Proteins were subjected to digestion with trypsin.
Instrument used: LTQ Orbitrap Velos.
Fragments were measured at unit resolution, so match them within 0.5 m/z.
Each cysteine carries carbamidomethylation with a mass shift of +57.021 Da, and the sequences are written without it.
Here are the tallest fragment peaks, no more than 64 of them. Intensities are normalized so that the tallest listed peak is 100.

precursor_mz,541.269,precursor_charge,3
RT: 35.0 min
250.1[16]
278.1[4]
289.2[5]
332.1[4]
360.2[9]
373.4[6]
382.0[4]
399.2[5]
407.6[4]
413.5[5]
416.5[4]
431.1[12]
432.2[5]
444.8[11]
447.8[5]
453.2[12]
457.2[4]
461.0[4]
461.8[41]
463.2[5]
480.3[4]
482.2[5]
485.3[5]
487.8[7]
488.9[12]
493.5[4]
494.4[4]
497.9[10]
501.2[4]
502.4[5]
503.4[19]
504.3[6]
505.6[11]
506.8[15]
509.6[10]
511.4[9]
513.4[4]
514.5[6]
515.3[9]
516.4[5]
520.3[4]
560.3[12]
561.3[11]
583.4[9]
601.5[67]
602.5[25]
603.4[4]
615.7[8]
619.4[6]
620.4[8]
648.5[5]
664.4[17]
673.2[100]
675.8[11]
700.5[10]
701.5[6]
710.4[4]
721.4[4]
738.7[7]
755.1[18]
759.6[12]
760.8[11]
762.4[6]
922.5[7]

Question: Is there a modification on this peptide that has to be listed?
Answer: No reportable modification.

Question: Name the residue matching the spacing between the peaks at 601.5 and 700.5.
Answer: A gap of 99.0 fits valine (V), residue mass 99.1.

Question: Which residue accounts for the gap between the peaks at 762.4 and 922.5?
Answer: The step is 160.1; cysteine (C) with carbamidomethylation has residue mass 160.0 and matches it.

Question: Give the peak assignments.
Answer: 601.5: y5+, 700.5: y6+, 487.8: y8++, 615.7: y10++, 673.2: y11++, 278.1: b2+, 648.5: b5+, 762.4: b6+, 382.0: b6++, 922.5: b7+, 461.8: b7++, 511.4: b8++, 583.4: y5-H2O+, 250.1: a2+, 620.4: a5+, 431.1: y7++ or y3+, 602.5: y5+ iso1, 701.5: y6+ iso1

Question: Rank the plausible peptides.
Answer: NYDRVNCVGLFHK
Confidence: firm
Alternative assignments: nothing close